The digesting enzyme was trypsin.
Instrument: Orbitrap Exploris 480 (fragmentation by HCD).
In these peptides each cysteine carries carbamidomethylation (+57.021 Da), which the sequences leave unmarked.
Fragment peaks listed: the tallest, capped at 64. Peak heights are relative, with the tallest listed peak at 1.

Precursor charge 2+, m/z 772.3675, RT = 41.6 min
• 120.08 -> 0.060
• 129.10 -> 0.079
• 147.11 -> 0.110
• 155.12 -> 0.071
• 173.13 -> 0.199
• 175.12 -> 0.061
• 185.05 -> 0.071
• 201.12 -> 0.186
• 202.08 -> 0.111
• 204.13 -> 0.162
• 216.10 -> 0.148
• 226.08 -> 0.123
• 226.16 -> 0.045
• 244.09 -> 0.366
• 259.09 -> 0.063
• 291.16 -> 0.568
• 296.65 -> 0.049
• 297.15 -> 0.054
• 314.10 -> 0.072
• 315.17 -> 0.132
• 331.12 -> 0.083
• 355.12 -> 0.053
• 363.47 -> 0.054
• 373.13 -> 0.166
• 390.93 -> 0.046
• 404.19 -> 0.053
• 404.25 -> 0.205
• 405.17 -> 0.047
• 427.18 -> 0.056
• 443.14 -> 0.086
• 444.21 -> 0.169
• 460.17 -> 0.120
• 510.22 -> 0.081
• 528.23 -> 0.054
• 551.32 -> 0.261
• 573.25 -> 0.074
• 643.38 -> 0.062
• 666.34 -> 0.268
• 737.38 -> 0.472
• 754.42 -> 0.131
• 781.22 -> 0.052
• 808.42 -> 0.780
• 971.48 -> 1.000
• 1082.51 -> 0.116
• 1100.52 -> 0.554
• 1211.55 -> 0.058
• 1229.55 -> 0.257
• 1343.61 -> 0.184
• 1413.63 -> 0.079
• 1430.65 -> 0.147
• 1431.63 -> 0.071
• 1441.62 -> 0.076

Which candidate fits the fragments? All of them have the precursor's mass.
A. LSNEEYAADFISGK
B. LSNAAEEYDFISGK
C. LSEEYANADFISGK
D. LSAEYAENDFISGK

Chosen: A (LSNEEYAADFISGK). Matched b and y ions per candidate: 16 for A, 11 for B, 10 for C and 9 for D.

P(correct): 0.99
Peak annotations:
* 120.08 = imm(F)
* 129.10 = y1-H2O
* 147.11 = y1
* 173.13 = a2
* 201.12 = b2
* 202.08 = int. SN
* 204.13 = y2
* 216.10 = int. NE-CO
* 226.08 = int. NE-H2O
* 244.09 = int. NE
* 259.09 = int. EE
* 291.16 = y3
* 297.15 = b3-H2O
* 315.17 = b3
* 331.12 = int. SNE
* 355.12 = int. NEE-H2O
* 373.13 = int. NEE
* 404.25 = y4
* 427.18 = b4-NH3
* 444.21 = b4
* 460.17 = int. SNEE
* 551.32 = y5
* 573.25 = b5
* 666.34 = y6
* 737.38 = y7
* 808.42 = y8
* 971.48 = y9
* 1082.51 = y10-H2O
* 1100.52 = y10
* 1211.55 = y11-H2O
* 1229.55 = y11
* 1343.61 = y12